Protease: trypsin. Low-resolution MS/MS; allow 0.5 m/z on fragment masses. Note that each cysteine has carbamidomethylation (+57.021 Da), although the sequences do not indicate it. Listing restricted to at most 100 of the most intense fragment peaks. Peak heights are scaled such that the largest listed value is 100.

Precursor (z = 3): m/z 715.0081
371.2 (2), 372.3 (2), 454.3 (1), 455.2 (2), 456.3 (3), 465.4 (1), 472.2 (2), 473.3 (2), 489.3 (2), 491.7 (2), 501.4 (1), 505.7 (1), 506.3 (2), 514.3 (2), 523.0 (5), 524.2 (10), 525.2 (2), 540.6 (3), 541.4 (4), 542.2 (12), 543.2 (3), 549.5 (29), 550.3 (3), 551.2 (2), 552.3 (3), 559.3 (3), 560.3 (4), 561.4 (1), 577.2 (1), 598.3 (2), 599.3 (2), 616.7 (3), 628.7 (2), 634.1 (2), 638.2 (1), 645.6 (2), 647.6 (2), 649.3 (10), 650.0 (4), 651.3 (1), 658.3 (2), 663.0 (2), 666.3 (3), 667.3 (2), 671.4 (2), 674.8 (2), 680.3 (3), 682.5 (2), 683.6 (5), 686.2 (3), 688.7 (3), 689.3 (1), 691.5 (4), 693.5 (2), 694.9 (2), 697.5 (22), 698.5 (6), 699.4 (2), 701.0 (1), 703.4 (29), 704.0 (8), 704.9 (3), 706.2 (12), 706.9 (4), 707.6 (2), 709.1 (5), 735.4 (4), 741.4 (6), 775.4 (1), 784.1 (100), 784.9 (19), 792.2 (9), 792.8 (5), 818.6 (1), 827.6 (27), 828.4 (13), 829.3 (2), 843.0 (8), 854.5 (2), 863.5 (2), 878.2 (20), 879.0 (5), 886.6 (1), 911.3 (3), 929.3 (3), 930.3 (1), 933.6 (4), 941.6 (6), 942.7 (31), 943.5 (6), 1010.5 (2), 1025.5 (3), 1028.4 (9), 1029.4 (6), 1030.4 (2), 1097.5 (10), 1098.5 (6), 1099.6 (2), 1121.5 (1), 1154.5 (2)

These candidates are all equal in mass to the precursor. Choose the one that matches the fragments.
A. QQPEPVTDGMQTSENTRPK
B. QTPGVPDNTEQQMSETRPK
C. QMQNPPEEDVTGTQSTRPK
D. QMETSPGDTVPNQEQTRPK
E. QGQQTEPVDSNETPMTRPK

(D)

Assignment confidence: very strong, 99%
Peak assignments:
1097.5 → y(9)
549.5 → y(9)^2
649.3 → y(11)^2
706.9 → y(12)^2
735.4 → y(13)^2
784.1 → y(14)^2
827.6 → y(15)^2
878.2 → y(16)^2
942.7 → y(17)^2
524.2 → b(10)^2
741.4 → y(6)-NH3
559.3 → b(5)-H2O
1028.4 → b(10)-H2O
703.4 → a(7)
1029.4 → b(10)-H2O+i
1098.5 → y(9)+i